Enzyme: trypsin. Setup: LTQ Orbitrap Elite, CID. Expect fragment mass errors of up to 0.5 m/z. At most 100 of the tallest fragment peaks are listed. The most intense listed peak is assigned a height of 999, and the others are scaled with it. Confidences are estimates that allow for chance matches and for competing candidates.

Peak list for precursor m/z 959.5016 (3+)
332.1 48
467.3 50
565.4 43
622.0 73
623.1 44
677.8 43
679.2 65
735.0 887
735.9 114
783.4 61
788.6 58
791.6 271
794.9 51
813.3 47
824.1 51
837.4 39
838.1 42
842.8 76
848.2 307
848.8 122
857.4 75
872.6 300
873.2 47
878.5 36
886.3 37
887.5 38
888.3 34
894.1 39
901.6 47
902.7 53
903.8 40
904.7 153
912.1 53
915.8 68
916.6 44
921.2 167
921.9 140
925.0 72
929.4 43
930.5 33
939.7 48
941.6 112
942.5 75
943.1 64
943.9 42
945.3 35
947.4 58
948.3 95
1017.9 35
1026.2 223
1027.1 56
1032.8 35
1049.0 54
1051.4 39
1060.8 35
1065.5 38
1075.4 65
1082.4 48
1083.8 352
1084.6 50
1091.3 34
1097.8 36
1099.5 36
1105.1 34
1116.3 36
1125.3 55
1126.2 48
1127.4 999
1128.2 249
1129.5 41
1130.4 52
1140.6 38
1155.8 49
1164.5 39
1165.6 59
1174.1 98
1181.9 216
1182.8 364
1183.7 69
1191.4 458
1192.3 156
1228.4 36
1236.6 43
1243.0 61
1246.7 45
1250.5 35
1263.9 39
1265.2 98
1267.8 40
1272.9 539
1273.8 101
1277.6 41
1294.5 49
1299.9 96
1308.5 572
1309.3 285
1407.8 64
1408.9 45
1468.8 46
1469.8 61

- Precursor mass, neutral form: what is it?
  2875.483 Da, from (m/z − 1.00728) × 3.

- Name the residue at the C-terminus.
  Arginine (R).

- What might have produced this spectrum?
  LFAYQSDENIILPEDPEKELKQTR
Confidence: high, 99%

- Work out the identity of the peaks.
  b3 (332.1), y12^2 (735.0), y14^2 (848.2), y7 (902.7), y23^3 (921.9), y18^2 (1083.8), y19^2 (1127.4), y20-18^2 (1182.8), y20^2 (1191.4), y21^2 (1272.9), b11-17 (1277.6), b11 (1294.5), y22-18^2 (1299.9), y22^2 (1308.5), b12 (1407.8), b12 iso1 (1408.9), y12 (1469.8)

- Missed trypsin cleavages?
  Cleavage was missed after K18 and K21, for a total of 2.

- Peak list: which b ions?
  b3, b11 and b12.

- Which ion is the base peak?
  For m/z 1127.4, the assignment is y19^2: the last 19 residues (SDENIILPEDPEKELKQTR), charge 2+.

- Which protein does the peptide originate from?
  Small ribosomal subunit protein uS2 (rpsB, Q4AAW8, Mesomycoplasma hyopneumoniae), residues 265 to 288.